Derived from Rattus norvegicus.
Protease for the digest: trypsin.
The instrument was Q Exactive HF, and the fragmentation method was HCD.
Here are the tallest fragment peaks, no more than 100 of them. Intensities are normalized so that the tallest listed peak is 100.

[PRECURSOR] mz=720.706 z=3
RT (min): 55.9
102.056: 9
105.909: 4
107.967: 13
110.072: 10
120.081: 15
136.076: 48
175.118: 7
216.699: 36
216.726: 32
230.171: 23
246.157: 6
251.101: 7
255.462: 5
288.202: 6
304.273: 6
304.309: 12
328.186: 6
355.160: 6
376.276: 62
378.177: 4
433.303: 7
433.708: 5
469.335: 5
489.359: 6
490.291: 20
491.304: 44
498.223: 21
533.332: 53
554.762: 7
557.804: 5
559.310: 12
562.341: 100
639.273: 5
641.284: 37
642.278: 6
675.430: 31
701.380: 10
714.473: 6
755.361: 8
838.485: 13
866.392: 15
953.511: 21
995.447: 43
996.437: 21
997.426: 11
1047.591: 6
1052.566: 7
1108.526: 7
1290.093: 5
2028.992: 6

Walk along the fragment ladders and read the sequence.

Since the precursor at m/z 720.706 has charge 3+, its neutral mass is 2159.096 Da.

Start at 19.018 (water plus a proton) and follow the y series from the C-terminus:
y1 376.276: +357.258 = K(+229.16)
y2 491.304: +115.028 = D
y3 562.341: +71.037 = A
y4 675.430: +113.089 = L/I
y5 838.485: +163.055 = Y
y6 953.511: +115.026 = D
y7 1052.566: +99.055 = V
Whole peptide (MH+) minus the last y ion: 1107.54 = an unresolved gap

Take a proton (1.007) as the start and read the b series from the N-terminus:
b2 490.291: +489.284 = possibly L/I + M(+15.99), or P + Y, after taking off the terminal +229.16
b3 641.284: +150.993 = C(+47.98)
b5 866.392: +225.108 = possibly P + Q
b6 995.447: +129.055 = E
b7 1108.526: +113.079 = L/I

Result: {489.284}C(triox){225.108}ELVDYLADK(tmt), incomplete where a mass is shown. I and L are not distinguished.

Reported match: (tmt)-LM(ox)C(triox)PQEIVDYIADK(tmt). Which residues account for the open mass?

489.284 Da is (tmt)-LM(ox), whose residues add up to 489.282.
225.108 Da is PQ, whose residues add up to 225.111.
The peptide's calculated mass is 2159.090 Da.

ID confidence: 0.90
Fragment assignments:
562.341 y(3)
376.276 y(1)
136.076 Y immonium
491.304 y(2)
995.447 b(6)
641.284 b(3)
675.430 y(4)
230.171 intact tag
953.511 y(6)
490.291 b(2)
866.392 b(5)
838.485 y(5)
102.056 E immonium
1108.526 b(7)
1052.566 y(7)
355.160 internal PQE
328.186 internal IVD
246.157 y(2)^2